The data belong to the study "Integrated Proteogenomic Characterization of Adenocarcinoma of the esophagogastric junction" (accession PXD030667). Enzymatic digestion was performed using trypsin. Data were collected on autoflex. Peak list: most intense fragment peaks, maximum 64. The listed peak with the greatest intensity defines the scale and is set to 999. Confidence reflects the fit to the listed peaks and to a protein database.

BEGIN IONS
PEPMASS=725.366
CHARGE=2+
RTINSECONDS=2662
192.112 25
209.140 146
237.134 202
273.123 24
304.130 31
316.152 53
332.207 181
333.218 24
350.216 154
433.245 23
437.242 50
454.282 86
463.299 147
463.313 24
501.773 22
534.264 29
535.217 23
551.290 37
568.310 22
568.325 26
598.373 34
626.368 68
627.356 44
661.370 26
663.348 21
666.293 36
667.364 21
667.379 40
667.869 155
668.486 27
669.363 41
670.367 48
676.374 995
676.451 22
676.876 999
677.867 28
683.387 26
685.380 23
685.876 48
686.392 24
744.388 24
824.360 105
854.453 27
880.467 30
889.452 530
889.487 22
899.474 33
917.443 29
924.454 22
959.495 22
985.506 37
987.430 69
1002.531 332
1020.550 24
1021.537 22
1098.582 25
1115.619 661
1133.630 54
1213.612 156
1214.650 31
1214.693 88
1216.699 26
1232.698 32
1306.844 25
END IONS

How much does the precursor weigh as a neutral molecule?
The calculation (m/z − 1.00728) × 2 returns 1448.717 Da.

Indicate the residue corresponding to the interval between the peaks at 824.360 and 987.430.
For a gap of 163.070, the match is tyrosine (Y), with residue mass 163.063.

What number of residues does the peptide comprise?
It has 12 residues.

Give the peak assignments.
y5 at 666.293, y7 +GT at 824.360, y8 +Y at 987.430, y10 +LL at 1213.612, b2 +HV at 237.134, b3 +L at 350.216, b4 +L at 463.299, b5 +Y at 626.368, b6 +G at 683.387, y4-H3PO4 at 454.282, y4-NH3 at 535.217, y5-H3PO4 at 568.325, y6-H3PO4 at 669.363, y8-H3PO4 at 889.452, y9-H3PO4 at 1002.531, y9-H3PO4²⁺ at 501.773, y10-H3PO4 at 1115.619, y11-H3PO4 at 1214.693, b3-H2O at 332.207, b8-H2O at 880.467, a2 at 209.140, a5 at 598.373, prec-H3PO4²⁺ at 676.374, prec-H3PO4²⁺ M+1 at 676.876

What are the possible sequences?
#1 HVLLYGTNPLS[Phospho]R | 0.99

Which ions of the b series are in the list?
b2, b3, b4, b5 and b6.

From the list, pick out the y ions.
y5, y7, y8 and y10.

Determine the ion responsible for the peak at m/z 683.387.
m/z: 683.387 | Ion: b6 | Description: the first 6 residues (HVLLYG), charge 1+

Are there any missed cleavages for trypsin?
It has none.